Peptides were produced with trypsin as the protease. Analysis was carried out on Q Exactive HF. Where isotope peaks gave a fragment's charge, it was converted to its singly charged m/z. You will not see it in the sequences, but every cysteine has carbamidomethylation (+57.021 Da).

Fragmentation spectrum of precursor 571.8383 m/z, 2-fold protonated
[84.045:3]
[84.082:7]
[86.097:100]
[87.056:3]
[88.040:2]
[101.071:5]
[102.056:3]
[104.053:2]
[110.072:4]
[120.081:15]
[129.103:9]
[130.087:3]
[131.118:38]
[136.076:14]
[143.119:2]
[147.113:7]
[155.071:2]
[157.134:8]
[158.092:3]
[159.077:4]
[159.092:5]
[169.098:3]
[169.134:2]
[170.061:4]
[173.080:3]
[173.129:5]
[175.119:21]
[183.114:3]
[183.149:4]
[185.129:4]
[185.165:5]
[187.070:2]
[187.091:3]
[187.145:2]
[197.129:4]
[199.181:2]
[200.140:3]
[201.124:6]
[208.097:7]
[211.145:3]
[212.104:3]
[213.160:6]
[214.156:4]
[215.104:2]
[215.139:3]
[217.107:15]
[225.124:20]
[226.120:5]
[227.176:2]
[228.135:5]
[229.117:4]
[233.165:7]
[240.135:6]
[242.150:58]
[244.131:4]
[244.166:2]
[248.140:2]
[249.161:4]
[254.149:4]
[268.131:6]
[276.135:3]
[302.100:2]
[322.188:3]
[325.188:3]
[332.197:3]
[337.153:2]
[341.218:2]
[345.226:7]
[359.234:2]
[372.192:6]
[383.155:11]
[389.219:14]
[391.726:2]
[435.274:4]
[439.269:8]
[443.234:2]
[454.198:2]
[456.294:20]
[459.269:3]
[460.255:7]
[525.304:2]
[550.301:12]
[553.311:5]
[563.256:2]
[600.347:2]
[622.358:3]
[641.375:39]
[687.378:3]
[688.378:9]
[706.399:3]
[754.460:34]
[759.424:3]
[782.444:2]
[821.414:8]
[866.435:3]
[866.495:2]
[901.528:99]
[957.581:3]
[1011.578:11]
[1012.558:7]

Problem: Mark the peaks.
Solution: y1 = 175.119, y4 = 456.294, y6 = 641.375, y7 = 754.460, y8 = 901.528, b2 = 242.150, b3 = 389.219, b6 = 687.378, y1-NH3 = 158.092, y4-NH3 = 439.269, y5-NH3 = 553.311, y9-NH3 = 1012.558, b2-NH3 = 225.124, b3-NH3 = 372.192, a2 = 214.156, int(LA-CO) = 157.134, int(PA) = 169.098, int(LA) = 185.129, int(NP) = 212.104, int(QF-CO) = 248.140, int(QF) = 276.135, int(FLA) = 332.197, int(QFLA) = 460.255, immonium Q-NH3 = 84.045, immonium L/I = 86.097, immonium N = 87.056, immonium Q = 101.071, immonium F = 120.081

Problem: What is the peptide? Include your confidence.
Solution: LQFLANPALR [99%]

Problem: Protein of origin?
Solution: DNA damage-inducible protein 1 (SMACR_01698, A0A8S8ZYK0), residues 109 to 118.

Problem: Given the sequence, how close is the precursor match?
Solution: The calculated m/z is 571.8377, so the error is +1.1 ppm.

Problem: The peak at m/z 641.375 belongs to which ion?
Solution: The peak at m/z 641.375 is assigned to y6, which represents the last 6 residues (ANPALR), charge 1+.

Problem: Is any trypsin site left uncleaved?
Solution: No site was missed.